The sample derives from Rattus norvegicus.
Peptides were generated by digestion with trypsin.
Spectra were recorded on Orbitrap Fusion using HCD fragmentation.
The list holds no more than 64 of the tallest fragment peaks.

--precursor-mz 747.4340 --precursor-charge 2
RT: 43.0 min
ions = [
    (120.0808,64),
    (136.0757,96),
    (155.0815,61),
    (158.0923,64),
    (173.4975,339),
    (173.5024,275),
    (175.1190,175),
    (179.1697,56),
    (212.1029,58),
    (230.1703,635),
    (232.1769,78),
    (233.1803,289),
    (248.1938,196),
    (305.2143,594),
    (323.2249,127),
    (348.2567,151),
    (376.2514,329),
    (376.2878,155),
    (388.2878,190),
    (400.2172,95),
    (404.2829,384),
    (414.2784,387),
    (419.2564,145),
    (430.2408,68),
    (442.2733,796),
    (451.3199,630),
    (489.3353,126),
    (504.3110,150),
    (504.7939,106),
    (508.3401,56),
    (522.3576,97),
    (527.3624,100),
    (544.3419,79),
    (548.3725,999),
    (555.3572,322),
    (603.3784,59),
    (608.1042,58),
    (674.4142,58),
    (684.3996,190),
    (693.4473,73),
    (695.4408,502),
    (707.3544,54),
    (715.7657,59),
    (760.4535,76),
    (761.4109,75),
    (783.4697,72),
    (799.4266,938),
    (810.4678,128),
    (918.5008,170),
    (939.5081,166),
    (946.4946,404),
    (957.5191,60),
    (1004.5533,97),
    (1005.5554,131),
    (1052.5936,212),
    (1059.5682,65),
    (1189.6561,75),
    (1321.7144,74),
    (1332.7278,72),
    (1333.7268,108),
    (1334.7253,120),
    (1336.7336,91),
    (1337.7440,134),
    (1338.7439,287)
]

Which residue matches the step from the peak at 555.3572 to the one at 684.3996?
The two peaks differ by 129.0424; this matches glutamate (E), residue mass 129.0426.

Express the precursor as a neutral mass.
A neutral mass of 1492.853 Da follows from (m/z − 1.00728) × 2.

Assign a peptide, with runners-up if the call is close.
(tmtpro)-HLEDFPK(tmtpro) (0.99)

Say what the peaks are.
F immonium 120.0808
intact tag 305.2143
b4++ 400.2172
a1 414.2784
b1 442.2733
y1 451.3199
a2 527.3624
y2 548.3725
b2 555.3572
b3 684.3996
y3 695.4408
b4 799.4266
y4 810.4678
a5 918.5008
y5 939.5081
b5 946.4946
y6 1052.5936